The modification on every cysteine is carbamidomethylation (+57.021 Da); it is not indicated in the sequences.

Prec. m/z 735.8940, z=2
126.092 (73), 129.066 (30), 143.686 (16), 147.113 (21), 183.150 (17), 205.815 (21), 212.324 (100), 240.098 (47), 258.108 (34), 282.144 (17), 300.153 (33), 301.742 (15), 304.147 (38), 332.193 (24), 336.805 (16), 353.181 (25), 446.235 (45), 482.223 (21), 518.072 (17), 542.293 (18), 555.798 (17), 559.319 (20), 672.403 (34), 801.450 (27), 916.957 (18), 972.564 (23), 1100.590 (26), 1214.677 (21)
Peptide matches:
  EQLEK[Acetyl]ELLNGQK (0.99)
Modified residues: acetylation on K5 | Elemental formula: C63H107N17O23 | Calculated mass: 1469.7726 Da | Mass error: +0.6 ppm | Matched intensity: 57% | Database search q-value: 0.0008 | Order taken from the database: E1-Q2, E4-K5, G10-Q11
Fragment assignments: 126.092 -> imm. K(ac)-NH3, 240.098 -> b(2)-H2O, 446.235 -> y(4), 258.108 -> b(2), 672.403 -> y(6), 300.153 -> internal EK[Acetyl], 801.450 -> y(7), 1100.590 -> y(9), 353.181 -> b(3)-H2O, 332.193 -> y(3), 482.223 -> b(4)-H2O, 147.113 -> y(1), 559.319 -> y(5), 542.293 -> y(5)-NH3, 282.144 -> internal EK[Acetyl]-H2O

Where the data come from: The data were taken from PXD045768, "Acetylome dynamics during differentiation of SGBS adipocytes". Species sampled: Homo sapiens. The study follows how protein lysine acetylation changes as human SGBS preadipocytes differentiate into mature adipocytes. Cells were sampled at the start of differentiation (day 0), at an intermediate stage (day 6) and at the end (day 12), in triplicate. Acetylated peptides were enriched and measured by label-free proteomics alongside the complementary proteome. Recorded for this sample: strain: SGBS; material: differentiating adipocytes (cells); treatment: adipogenic differentiation; extract: acetyl-lysine immunoaffinity enriched peptides. Proteins were digested with trypsin. Source instrument: Q Exactive HF.